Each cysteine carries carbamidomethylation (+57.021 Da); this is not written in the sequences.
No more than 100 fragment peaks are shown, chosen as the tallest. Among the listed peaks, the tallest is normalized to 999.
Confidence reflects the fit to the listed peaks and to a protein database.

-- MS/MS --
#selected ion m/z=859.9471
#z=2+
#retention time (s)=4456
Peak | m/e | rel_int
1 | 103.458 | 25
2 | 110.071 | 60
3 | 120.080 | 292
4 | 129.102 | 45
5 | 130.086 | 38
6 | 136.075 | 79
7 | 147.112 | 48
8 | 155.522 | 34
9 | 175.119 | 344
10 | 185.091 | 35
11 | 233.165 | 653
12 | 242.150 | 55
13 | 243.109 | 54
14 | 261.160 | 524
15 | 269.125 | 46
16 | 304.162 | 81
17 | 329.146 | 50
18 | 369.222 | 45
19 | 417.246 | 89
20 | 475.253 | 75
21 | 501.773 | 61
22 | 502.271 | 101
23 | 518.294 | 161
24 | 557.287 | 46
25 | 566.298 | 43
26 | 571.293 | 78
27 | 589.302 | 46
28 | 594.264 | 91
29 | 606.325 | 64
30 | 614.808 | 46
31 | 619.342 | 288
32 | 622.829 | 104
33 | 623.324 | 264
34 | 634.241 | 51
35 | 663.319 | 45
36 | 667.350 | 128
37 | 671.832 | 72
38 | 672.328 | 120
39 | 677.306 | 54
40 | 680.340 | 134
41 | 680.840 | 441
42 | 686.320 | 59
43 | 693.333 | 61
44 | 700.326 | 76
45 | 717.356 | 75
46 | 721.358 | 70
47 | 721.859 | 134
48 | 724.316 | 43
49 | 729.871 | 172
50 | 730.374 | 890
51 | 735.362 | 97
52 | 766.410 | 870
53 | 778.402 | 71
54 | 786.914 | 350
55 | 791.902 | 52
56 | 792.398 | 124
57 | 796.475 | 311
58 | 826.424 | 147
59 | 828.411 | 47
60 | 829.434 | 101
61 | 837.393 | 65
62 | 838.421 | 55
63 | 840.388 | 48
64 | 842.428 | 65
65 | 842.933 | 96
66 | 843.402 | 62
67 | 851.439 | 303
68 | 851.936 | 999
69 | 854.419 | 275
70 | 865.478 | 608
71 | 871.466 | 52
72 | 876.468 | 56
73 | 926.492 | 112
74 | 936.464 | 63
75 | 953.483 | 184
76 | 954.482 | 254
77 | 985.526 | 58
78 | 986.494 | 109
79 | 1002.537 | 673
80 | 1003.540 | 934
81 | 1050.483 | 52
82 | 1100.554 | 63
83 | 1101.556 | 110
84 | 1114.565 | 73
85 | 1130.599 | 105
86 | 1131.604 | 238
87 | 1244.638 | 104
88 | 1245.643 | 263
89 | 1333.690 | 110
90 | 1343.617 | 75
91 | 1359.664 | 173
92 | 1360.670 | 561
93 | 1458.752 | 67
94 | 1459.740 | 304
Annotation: y1 +R = 175.119 | y2 +E = 304.162 | y3 +L = 417.246 | y4 +T = 518.294 | y5 +T = 619.342 | y6 +F = 766.410 | y7 +V = 865.478 | y8 +H = 1002.537 | y8²⁺ = 501.773 | y9 +Q = 1130.599 | y10 +N = 1244.638 | y10²⁺ = 622.829 | y11 +D = 1359.664 | y11²⁺ = 680.340 | y12²⁺ +V = 729.871 | b2 +FL = 261.160 | b4 +VD = 475.253 | b5 +N = 589.302 | b6 +Q = 717.356 | b7 +H = 854.419 | b8 +V = 953.483 | b9 +F = 1100.554 | y9-NH3²⁺ = 557.287 | y12-NH3²⁺ = 721.358 | b5-H2O = 571.293 | b6-NH3 = 700.326 | b7-NH3 = 837.393 | b8-NH3 = 936.464 | a2 = 233.165 | a7 = 826.424 | parent-NH3²⁺ = 851.439 | int. NQ = 243.109 | int. VDN = 329.146 | Imm-H = 110.071 | Imm-F = 120.080
Candidates:
- FLVDNQHVFTTLER (confidence 99%)
Modifications: none
Chemical formula: C78H119N21O23
Calculated monoisotopic mass: 1717.8788 Da
Precursor neutral mass: 1717.880 Da
Residues the ladder does not order: F1-L2

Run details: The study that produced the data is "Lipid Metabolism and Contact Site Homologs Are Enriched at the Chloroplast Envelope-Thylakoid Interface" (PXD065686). Origin (species): Lathyrus oleraceus. Pea chloroplasts were lysed, and membranes were separated on discontinuous then continuous sucrose gradients. Fractions were TCA-precipitated, gel-loaded and digested in-gel with trypsin. Peptides were run by nano-LC-MS/MS on a CSH C18 column with an Orbitrap Eclipse and searched with Mascot. The sample: material: chloroplast membrane fraction; extract: sucrose gradient membrane fraction, in-gel tryptic digest. The peptides result from digestion with trypsin. Measurements were performed with Orbitrap Eclipse as the instrument.